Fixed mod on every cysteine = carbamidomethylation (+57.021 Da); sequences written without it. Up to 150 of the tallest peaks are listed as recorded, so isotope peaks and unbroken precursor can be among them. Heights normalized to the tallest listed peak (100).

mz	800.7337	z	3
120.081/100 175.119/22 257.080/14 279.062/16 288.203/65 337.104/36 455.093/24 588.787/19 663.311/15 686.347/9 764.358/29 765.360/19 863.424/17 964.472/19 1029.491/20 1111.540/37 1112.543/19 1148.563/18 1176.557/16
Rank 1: VSIRDDQTNFIFTVTMEDLR (very strong)
Formula: C104H166N28O35S
Error: +0.1 ppm
Intensity explained: 83%
Bonds covered: 10 of 19
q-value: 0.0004
Protein match: Cd300 molecule-like family member E (Cd300le, F1M9Z5)
Position in protein: 80-99
Species: Rattus norvegicus
Stretches of unproven order: V1-D6, Q7-N9, M16-D18
Explained peaks: 120.081 immonium F; 175.119 y1; 288.203 y2; 588.787 b10++; 663.311 y5; 686.347 b6; 764.358 y6; 765.360 y6 M+1; 863.424 y7; 964.472 y8; 1029.491 b9; 1111.540 y9; 1112.543 y9 M+1; 1148.563 a10; 1176.557 b10

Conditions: Sample from Rattus norvegicus. Experimental condition: method: nanoLC-MS/MS, data-dependent acquisition, label-free. Digest: trypsin.